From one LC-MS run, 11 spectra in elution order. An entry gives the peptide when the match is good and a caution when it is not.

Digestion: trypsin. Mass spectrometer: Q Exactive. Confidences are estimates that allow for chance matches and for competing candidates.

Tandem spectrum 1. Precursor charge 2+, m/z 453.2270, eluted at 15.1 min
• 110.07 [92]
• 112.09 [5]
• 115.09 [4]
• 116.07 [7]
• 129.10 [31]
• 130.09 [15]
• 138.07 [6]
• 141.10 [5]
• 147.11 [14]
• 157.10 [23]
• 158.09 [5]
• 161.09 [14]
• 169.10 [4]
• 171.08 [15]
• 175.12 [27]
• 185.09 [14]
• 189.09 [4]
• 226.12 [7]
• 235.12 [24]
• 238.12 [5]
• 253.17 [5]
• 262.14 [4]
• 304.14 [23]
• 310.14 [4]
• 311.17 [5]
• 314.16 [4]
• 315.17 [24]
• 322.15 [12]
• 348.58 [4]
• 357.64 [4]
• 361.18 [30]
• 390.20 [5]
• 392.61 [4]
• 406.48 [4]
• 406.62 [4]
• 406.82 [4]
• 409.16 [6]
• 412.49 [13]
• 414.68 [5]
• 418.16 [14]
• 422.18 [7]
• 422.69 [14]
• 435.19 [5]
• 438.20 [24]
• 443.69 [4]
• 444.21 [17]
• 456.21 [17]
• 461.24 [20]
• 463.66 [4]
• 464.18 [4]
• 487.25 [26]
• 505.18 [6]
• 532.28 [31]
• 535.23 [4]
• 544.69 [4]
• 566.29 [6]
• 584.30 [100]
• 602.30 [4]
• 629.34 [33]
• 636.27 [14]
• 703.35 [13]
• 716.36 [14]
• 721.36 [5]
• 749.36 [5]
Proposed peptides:
  SPHPPQDK - 95%
Annotated peaks:
mz,ion
147.11,y1
262.14,y2
390.20,y3
487.25,y4
584.30,y5
721.36,y6
361.18,y6^2
185.09,b2
322.15,b3
129.10,y1-H2O
130.09,y1-NH3
566.29,y5-H2O
703.35,y6-H2O
304.14,b3-H2O
157.10,a2
226.12,PQ internal
235.12,PH internal
438.20,PPQD internal
110.07,imm H

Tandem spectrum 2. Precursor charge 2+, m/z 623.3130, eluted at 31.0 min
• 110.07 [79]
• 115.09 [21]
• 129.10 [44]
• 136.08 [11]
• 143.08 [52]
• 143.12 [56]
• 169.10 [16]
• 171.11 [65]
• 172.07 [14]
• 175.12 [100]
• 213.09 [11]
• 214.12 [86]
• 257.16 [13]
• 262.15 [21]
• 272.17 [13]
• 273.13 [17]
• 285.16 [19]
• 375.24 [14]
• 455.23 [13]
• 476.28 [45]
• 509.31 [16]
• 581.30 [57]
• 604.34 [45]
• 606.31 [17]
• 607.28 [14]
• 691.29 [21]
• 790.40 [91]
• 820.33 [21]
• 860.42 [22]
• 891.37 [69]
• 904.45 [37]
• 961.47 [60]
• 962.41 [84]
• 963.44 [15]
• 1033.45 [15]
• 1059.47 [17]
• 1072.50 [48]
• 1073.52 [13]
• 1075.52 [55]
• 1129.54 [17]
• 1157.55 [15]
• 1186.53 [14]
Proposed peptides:
  VANGNGEQTLSR - 99%
Annotated peaks:
mz,ion
175.12,y1
262.15,y2
375.24,y3
476.28,y4
604.34,y5
790.40,y7
904.45,y8
961.47,y9
1075.52,y10
171.11,b2
285.16,b3
1129.54,y11-NH3
143.12,a2
257.16,a3
172.07,NG internal

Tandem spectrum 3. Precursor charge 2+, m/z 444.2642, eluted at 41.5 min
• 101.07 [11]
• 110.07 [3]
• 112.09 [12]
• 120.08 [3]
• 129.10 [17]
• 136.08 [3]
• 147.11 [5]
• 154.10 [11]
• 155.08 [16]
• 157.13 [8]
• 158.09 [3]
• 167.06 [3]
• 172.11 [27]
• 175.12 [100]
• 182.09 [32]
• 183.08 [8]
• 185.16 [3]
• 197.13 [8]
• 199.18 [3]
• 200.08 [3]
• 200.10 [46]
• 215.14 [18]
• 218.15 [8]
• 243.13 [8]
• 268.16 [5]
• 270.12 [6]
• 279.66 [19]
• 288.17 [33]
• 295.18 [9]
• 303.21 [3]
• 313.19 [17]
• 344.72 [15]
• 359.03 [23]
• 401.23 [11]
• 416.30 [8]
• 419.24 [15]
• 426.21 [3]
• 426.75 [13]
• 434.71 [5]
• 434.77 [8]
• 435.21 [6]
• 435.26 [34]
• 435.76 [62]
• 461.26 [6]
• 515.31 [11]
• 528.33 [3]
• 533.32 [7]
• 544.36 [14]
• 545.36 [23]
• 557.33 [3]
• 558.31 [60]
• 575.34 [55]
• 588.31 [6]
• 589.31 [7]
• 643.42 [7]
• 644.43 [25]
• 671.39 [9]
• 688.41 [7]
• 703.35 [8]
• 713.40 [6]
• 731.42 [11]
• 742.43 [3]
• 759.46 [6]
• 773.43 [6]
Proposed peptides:
  QAIPFRR - 55%
Annotated peaks:
mz,ion
175.12,y1
575.34,y4
288.17,y4^2
344.72,y5^2
759.46,y6
200.10,b2
313.19,b3
158.09,y1-NH3
461.26,y3-NH3
557.33,y4-H2O
558.31,y4-NH3
279.66,y4-NH3^2
742.43,y6-NH3
182.09,b2-H2O
183.08,b2-NH3
295.18,b3-H2O
101.07,a1
172.11,a2
435.26,prec-H2O^2
435.76,prec-NH3^2
401.23,PFR internal
112.09,imm R-NH3
120.08,imm F

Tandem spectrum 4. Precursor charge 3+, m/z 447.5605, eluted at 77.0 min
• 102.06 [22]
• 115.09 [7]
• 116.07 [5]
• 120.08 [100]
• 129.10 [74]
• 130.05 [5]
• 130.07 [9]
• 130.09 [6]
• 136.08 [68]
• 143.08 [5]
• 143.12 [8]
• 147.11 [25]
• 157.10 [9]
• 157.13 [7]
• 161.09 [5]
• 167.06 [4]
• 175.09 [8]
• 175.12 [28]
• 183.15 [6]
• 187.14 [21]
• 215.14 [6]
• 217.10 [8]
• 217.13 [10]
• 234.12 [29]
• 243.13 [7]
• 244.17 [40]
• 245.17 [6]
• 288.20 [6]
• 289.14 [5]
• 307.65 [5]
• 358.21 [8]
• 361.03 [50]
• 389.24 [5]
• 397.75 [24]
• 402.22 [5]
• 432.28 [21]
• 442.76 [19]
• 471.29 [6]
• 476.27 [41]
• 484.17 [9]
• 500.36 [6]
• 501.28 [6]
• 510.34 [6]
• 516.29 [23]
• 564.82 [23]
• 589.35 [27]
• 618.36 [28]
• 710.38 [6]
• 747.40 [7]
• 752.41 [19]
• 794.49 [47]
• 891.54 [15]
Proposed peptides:
  KFGC[+57.0215]TEFLNPK - 98%
Annotated peaks:
mz,ion
147.11,y1
244.17,y2
358.21,y3
471.29,y4
618.36,y5
747.40,y6
129.10,y1-H2O
130.09,y1-NH3
102.06,imm E
120.08,imm F

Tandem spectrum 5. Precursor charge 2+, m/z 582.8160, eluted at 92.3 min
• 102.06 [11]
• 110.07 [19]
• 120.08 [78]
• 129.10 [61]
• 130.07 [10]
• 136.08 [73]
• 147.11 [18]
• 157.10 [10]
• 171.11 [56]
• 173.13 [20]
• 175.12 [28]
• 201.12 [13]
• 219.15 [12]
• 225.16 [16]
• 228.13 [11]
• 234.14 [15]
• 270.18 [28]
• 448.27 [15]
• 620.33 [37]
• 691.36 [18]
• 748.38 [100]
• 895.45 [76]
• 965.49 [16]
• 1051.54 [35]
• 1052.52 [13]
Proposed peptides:
  IGVFGAGDTISK - 99%
Annotated peaks:
mz,ion
147.11,y1
234.14,y2
448.27,y4
620.33,y6
691.36,y7
748.38,y8
895.45,y9
1051.54,y11
171.11,b2
270.18,b3
129.10,y1-H2O
157.10,GV internal
173.13,IS-CO internal
201.12,IS internal
120.08,imm F

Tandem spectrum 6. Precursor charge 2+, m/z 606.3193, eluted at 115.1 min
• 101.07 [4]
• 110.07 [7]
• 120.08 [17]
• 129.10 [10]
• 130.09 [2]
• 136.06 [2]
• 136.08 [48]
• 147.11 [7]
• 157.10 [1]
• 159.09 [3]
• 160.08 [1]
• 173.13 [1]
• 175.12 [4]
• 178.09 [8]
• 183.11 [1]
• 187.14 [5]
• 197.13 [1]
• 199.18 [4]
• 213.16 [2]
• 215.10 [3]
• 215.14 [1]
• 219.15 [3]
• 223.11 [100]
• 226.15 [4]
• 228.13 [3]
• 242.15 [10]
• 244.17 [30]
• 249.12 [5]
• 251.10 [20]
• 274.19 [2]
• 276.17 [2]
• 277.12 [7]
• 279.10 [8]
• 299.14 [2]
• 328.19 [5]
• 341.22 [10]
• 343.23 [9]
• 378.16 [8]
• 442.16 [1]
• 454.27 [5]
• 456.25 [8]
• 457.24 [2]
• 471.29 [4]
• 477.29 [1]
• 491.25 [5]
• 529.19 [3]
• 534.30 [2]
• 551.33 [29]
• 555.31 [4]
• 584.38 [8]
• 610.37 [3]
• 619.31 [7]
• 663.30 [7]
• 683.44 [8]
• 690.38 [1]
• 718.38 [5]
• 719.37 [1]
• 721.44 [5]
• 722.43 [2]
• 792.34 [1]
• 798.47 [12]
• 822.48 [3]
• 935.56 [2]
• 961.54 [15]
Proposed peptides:
  SYYDVLQVPK - 99%
Annotated peaks:
mz,ion
147.11,y1
244.17,y2
343.23,y3
471.29,y4
584.38,y5
683.44,y6
798.47,y7
961.54,y8
251.10,b2
529.19,b4
129.10,y1-H2O
130.09,y1-NH3
226.15,y2-H2O
454.27,y4-NH3
223.11,a2
197.13,VP internal
213.16,VL internal
215.10,DV internal
228.13,QV internal
242.15,LQ internal
279.10,YD internal
328.19,DVL internal
341.22,VLQ internal
378.16,YDV internal
456.25,DVLQ internal
491.25,YDVL internal
101.07,imm Q
136.08,imm Y

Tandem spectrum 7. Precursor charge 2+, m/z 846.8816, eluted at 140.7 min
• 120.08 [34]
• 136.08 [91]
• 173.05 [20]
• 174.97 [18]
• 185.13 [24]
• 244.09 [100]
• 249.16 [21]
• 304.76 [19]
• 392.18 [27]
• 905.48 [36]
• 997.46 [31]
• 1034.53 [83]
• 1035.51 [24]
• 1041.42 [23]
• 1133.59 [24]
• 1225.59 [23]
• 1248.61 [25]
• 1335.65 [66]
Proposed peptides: unidentified

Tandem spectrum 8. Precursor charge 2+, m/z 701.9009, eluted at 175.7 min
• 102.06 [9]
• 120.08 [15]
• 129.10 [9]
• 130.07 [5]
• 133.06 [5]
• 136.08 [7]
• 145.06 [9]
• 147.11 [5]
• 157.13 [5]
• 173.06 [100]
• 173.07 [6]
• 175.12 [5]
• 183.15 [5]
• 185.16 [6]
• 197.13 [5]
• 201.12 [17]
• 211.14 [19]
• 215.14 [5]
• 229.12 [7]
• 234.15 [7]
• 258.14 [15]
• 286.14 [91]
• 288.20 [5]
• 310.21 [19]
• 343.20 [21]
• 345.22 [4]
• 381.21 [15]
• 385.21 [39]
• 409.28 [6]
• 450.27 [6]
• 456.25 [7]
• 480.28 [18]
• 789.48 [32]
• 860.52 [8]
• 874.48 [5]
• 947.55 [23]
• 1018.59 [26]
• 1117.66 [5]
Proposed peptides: not identified

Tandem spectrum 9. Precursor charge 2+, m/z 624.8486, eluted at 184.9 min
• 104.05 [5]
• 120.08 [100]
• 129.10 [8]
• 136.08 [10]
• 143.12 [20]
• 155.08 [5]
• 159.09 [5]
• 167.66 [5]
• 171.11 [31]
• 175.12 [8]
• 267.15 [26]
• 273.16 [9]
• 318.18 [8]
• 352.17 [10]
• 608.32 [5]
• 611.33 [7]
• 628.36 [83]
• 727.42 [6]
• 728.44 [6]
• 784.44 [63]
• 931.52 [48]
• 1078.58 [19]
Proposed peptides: unknown

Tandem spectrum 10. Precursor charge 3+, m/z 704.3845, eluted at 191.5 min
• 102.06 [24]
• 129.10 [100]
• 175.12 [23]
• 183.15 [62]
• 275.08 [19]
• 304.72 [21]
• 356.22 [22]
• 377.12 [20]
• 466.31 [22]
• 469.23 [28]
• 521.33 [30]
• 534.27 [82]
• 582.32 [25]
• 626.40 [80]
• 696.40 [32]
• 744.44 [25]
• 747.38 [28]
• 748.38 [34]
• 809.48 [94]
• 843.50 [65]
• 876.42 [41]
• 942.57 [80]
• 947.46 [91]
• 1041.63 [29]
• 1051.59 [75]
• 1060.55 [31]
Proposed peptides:
  KVPEIEIIEIAENVC[+57.0215]NLK - 90%
Annotated peaks:
mz,ion
534.27,y4
747.38,y6
876.42,y7
947.46,y8
1060.55,y9
696.40,b6
809.48,b7
1051.59,b9
129.10,y1-H2O
275.08,C[+57.0215]N internal
356.22,IEI internal
469.23,PEIE internal
582.32,PEIEI internal
102.06,imm E

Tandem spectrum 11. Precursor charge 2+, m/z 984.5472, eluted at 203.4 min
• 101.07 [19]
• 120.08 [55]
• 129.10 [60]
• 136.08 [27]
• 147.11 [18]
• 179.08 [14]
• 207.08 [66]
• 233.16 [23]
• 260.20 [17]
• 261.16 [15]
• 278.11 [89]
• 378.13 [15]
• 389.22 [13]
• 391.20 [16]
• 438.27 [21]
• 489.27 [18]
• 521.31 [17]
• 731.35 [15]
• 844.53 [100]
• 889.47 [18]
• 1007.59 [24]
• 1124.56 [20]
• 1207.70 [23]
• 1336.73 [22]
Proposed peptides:
  LFQDKESLYPLLNFLK - 99%
Annotated peaks:
mz,ion
147.11,y1
260.20,y2
521.31,y4
844.53,y7
1007.59,y8
1207.70,y10
1336.73,y11
261.16,b2
389.22,b3
1124.56,b9
129.10,y1-H2O
233.16,a2
438.27,PLLN internal
101.07,imm Q
120.08,imm F
136.08,imm Y